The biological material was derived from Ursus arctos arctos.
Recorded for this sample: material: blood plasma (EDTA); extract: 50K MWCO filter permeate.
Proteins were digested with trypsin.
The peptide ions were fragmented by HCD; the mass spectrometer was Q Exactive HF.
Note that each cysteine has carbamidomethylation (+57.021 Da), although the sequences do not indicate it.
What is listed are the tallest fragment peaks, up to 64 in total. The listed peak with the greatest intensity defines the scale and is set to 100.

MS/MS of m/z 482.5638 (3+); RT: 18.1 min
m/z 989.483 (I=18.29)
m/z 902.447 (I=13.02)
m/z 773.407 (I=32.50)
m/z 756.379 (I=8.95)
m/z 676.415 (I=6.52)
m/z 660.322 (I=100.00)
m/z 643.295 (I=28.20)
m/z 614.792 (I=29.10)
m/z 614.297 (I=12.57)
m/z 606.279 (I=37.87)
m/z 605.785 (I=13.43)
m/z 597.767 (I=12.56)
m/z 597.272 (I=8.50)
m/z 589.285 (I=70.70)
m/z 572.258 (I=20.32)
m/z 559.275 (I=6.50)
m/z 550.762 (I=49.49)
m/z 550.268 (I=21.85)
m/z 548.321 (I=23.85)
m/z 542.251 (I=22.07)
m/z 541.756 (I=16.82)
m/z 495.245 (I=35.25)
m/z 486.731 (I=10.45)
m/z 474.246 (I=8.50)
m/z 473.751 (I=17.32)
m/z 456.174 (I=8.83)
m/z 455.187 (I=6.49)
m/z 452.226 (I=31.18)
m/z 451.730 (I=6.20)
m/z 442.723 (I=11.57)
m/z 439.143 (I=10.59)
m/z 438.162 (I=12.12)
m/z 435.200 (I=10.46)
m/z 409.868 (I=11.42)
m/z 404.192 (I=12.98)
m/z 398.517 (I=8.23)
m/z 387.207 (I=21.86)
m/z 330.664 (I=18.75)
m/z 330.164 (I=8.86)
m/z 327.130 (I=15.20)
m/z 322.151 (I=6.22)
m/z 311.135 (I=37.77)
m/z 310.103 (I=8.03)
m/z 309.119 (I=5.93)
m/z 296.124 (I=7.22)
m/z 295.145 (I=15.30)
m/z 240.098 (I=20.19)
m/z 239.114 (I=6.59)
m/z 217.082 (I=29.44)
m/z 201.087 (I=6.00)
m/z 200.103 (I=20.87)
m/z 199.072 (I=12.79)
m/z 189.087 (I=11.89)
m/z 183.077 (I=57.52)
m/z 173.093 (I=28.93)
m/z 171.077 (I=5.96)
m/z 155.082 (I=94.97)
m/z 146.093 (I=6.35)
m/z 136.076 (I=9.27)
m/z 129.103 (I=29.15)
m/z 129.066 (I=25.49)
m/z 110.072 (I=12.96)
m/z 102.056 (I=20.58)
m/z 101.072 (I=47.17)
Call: EAQQSEIAHRYN
P(correct): 99%
Modifications: none | Precursor mass error: +0.0 ppm | Intensity explained: 66% | Bonds covered: 9 of 11 | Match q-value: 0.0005
What each peak is:
660.322 y5
589.285 y4
183.077 b2-H2O
550.762 y9-NH3 2+
101.072 imm. Q
311.135 b3-H2O
495.245 y8 2+
773.407 y6
452.226 y3
217.082 internal SE
614.792 y10-NH3 2+
173.093 a2
643.295 y5-NH3
387.207 y6 2+
550.268 y9-H2O 2+
200.103 internal AQ
102.056 a1
572.258 y4-NH3
330.664 y5 2+
989.483 y8
295.145 y4 2+
902.447 y7
110.072 imm. H
199.072 internal SE-H2O
614.297 y10-H2O 2+
189.087 internal SE-CO
442.723 y7-H2O 2+
435.200 y3-NH3
486.731 y8-NH3 2+
136.076 imm. Y
756.379 y6-NH3
330.164 internal SEI
296.124 y2
559.275 y9 2+
322.151 y5-NH3 2+
451.730 y7 2+
201.087 b2